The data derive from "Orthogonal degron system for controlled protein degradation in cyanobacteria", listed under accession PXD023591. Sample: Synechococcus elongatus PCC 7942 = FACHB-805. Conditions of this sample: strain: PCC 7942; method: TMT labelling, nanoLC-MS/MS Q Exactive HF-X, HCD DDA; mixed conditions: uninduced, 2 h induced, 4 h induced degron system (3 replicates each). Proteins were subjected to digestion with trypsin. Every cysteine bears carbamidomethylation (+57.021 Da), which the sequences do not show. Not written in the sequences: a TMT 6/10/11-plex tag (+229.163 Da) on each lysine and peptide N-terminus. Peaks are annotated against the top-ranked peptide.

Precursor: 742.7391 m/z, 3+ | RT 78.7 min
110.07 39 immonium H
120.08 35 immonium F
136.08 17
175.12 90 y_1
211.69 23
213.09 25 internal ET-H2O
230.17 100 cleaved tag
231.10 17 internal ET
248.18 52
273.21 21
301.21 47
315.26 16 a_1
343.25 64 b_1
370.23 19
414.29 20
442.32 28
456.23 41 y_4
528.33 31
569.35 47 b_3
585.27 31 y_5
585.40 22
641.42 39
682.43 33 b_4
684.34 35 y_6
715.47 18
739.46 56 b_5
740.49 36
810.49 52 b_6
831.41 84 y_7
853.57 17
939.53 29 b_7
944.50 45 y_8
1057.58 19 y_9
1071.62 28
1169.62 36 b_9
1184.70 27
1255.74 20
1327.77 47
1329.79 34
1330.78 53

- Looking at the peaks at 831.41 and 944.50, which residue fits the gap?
  gap=113.09; residue=leucine or isoleucine (L/I); residue mass=113.08

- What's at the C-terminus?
  Arginine (R)

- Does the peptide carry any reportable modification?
  Nope.

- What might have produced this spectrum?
  * LPELGAETELIFVEGHSR (99%)
Likely co-fragmented peptide: ALNLVLSQIER (2+, m/z 742.95): b_2 (414.29) | b_3 (528.33) | b_4 (641.42) | b_6 (853.57) | y_9 (1071.62) | y_10 (1184.70)